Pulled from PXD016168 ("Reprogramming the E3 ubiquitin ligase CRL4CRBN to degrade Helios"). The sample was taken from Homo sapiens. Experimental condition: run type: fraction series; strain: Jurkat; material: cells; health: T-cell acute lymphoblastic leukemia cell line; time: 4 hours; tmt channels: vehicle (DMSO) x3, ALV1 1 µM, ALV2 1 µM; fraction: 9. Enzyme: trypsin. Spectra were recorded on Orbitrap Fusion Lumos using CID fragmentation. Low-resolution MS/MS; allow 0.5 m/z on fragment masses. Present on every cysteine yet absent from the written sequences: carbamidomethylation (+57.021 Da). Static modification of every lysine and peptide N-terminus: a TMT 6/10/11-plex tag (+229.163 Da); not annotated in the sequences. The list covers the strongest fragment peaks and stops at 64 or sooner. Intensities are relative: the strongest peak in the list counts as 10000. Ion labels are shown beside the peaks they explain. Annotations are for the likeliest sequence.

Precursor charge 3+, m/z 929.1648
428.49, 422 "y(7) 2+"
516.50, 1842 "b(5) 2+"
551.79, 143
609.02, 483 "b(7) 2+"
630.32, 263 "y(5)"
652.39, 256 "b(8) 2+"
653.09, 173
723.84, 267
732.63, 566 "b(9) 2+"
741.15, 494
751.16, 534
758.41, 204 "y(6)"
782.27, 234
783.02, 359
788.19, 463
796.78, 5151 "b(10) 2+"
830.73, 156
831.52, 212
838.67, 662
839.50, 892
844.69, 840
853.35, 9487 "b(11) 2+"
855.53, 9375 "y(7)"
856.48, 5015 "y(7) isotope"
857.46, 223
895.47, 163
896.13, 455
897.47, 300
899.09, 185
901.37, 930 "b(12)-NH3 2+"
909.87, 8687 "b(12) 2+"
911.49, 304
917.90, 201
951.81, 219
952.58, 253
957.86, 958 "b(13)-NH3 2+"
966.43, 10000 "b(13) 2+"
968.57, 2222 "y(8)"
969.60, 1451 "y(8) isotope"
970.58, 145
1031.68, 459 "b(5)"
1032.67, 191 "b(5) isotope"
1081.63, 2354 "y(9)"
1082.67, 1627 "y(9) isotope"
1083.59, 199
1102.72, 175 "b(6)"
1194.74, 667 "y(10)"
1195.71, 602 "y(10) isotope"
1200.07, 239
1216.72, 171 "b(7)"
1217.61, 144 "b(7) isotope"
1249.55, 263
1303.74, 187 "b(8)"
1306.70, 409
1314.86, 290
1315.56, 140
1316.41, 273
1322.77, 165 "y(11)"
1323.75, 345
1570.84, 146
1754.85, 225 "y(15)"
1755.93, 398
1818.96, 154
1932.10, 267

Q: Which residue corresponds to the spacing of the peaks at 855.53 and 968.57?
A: The gap is 113.04, which matches leucine or isoleucine (L/I), residue mass 113.08.

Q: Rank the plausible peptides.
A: KNTNDANSCQIIIPQNQVNR [99%]

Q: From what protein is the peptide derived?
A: Rab GDP dissociation inhibitor alpha (GDI1, P31150), residues 309 to 328 (not unique: other genes encoding it, 1).

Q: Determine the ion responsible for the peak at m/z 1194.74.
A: m/z: 1194.74 | Ion: y(10) | Description: the last 10 residues (IIIPQNQVNR), charge 1+

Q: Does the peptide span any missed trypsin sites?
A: 1, C-terminal to K1.